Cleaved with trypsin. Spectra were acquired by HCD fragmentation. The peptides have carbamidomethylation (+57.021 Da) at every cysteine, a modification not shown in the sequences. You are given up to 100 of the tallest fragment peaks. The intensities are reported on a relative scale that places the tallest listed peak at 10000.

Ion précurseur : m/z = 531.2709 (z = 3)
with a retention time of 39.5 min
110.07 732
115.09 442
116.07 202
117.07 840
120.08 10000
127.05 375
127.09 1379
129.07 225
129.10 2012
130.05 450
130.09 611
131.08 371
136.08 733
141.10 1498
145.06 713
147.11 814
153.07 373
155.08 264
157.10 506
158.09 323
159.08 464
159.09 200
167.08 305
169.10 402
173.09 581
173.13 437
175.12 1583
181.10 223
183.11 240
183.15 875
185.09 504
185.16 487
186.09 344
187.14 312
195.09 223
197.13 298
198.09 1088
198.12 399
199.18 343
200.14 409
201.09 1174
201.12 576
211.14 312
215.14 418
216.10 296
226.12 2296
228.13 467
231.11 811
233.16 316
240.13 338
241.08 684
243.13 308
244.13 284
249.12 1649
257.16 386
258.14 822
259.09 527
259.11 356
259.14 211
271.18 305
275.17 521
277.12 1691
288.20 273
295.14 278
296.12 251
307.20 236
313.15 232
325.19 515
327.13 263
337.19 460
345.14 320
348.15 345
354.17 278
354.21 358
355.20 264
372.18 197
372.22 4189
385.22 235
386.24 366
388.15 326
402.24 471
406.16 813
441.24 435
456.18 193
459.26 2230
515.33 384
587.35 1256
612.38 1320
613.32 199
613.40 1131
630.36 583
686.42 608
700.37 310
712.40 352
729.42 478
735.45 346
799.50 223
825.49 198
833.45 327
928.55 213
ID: no reliable match